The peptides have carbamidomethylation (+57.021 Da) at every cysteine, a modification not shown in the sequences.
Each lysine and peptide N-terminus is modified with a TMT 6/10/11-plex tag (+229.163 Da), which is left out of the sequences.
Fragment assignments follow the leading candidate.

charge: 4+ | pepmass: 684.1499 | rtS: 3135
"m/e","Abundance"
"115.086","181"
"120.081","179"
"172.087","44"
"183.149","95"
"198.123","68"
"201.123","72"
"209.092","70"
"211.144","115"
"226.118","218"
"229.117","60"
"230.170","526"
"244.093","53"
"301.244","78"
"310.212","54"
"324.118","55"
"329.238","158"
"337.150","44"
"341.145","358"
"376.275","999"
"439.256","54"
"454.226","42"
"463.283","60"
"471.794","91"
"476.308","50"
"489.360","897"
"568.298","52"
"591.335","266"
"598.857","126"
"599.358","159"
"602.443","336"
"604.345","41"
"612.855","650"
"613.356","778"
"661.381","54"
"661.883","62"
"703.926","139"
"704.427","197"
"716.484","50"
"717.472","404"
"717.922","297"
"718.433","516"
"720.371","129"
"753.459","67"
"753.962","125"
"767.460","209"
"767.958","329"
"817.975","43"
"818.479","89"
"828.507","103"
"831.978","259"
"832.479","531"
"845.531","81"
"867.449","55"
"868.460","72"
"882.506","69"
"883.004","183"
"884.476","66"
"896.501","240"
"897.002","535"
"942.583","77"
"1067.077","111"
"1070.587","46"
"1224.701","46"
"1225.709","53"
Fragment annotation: 376.275 = y1 +K, 489.360 = y2 +I, 602.443 = y3 +L, 717.472 = y4 +N(deam), 845.531 = y5 +Q, 942.583 = y6 +P, 471.794 = y6 2+, 329.238 = b1 +V, 476.308 = b2 +F, 591.335 = b3 +D, 720.371 = b4 +E, 867.449 = b5 +F, 1224.701 = b6 +K, 612.855 = b6 2+, 661.381 = b7 2+ +P, 717.922 = b8 2+ +L, 767.460 = b9 2+ +V, 831.978 = b10 2+ +E, 896.501 = b11 2+ +E, 828.507 = y5-NH3, 463.283 = y6-NH3 2+, 604.345 = b6-NH3 2+, 301.244 = a1, 183.149 = int. PL-CO, 198.123 = int. PQ-CO, 201.123 = int. VE-CO, 211.144 = int. PL, 226.118 = int. PQ, 229.117 = int. VE, 244.093 = int. QN(deam), 310.212 = int. PLV, 341.145 = int. PQN(deam), 439.256 = int. PLVE, 454.226 = int. PQN(deam)L, 568.298 = int. PLVEE, 120.081 = imm(F), 230.170 = tag ion, 613.356 = b6 2+ iso1, 661.883 = b7 2+ iso1, 767.958 = b9 2+ iso1, 1225.709 = b6 iso1
Top hit: VFDEFKPLVEEPQN(deam)LIK (good, 90%); or VFDEFKPLVEEPQ(deam)NLIK (speculative, 10%)
PTMs: deamidation on N14 | Molecular formula: C120[13C]12H208N23[15N]3O35 | Calculated monoisotopic mass: 2732.5609 Da | Precursor error: +3.5 ppm | Intensity explained: 71% | Bond coverage: 16 of 16 | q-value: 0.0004 | Species: Homo sapiens | Residues whose order the peaks leave open: none

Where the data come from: The material is from Homo sapiens. Conditions of this sample: material: vitreous humor. The protease used was trypsin. Mass spectrometer: Orbitrap Exploris 480. Fragmentation method: HCD.